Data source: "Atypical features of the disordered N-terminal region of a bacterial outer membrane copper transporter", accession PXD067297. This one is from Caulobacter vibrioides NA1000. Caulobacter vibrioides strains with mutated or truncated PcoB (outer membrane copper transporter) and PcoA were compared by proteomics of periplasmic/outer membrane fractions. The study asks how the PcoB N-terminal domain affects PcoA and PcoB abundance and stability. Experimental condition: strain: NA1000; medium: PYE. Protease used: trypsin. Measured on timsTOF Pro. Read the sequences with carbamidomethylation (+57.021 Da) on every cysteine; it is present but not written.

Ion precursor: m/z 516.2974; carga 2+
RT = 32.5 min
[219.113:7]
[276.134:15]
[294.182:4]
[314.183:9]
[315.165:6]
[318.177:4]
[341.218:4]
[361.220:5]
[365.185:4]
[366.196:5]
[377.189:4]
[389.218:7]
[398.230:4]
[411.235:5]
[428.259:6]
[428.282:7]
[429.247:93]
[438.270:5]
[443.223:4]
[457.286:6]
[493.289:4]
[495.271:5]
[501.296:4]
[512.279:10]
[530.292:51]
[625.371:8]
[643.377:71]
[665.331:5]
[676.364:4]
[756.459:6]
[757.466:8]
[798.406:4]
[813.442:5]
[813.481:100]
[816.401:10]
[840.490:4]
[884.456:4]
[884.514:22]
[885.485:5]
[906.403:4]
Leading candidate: FAGLLTPQGK 0.99
Mods: none; Chemical formula: C48H78N12O13; Calculated monoisotopic mass: 1030.5811 Da; Precursor error: -0.9 ppm; Bonds covered: 7 of 9; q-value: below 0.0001; From protein: Aminomethyltransferase family protein (CCNA_00389, A0A0H3C3H4); Residues whose order the peaks leave open: P7-G9
Peak identities: y8 at 813.481, y4 at 429.247, y6 at 643.377, y5 at 530.292, y9 at 884.514, b3 at 276.134, y5-H2O at 512.279, y3-H2O at 314.183, y6-H2O at 625.371, b2 at 219.113, b4 at 389.218, y7 at 756.459, y3-NH3 at 315.165, b9 at 885.485, y4-H2O at 411.235